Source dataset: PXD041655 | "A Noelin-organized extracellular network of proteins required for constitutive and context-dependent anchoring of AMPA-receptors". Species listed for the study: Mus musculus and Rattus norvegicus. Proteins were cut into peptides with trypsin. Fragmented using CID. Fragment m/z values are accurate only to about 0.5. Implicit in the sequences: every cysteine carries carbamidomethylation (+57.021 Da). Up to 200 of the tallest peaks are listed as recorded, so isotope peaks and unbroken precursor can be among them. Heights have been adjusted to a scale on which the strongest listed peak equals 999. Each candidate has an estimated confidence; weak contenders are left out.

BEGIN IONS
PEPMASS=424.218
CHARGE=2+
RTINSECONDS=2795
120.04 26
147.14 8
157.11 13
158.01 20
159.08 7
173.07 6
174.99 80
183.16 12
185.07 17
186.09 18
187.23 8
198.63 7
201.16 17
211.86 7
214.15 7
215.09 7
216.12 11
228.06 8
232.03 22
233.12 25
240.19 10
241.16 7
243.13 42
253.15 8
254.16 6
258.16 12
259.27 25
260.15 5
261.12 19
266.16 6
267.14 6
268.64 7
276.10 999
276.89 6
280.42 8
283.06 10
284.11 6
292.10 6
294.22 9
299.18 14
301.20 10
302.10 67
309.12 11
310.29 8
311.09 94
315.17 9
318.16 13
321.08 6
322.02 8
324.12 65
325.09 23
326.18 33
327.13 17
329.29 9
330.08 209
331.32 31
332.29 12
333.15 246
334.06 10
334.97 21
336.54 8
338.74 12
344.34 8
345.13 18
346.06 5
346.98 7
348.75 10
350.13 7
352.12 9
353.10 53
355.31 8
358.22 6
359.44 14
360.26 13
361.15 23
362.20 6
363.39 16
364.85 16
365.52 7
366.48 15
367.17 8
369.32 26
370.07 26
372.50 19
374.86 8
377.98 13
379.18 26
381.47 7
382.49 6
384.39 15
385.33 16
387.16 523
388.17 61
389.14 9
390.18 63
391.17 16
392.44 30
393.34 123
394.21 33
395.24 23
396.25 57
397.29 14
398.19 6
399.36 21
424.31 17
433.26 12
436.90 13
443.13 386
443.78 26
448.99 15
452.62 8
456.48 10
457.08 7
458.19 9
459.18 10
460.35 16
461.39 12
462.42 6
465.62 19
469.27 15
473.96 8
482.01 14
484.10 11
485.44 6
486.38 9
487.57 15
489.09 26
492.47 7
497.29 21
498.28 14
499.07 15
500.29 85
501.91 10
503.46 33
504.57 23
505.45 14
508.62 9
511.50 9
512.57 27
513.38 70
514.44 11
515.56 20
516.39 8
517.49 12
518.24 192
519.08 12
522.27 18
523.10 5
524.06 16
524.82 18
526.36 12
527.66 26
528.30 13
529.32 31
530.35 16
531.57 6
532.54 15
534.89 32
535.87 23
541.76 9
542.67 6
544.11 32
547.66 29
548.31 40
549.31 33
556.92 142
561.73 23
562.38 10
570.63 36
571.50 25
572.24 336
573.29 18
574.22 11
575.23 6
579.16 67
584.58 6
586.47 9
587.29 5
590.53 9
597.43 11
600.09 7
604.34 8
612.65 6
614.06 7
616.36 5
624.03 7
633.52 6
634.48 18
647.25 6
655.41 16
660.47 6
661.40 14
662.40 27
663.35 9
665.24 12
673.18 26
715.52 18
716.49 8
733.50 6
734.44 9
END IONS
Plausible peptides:
* [-17.0265]-QAFLETR (90%)
Modifications: cyclisation to pyroglutamate on the N-terminus
Formula: C38H58N10O12
Calculated mass: 846.4236 Da
Intensity explained: 50%
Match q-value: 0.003
Order not shown by the fragments: Q1-A2
Fragment ions: 174.99 y1 | 276.10 y2 | 518.24 y4 | 333.15 y5++ | 330.08 b3 | 443.13 b4 | 572.24 b5 | 673.18 b6 | 387.16 y3-H2O | 500.29 y4-H2O | 302.10 a3 | 120.04 imm. F | 519.08 y4 isotope | 573.29 b5 isotope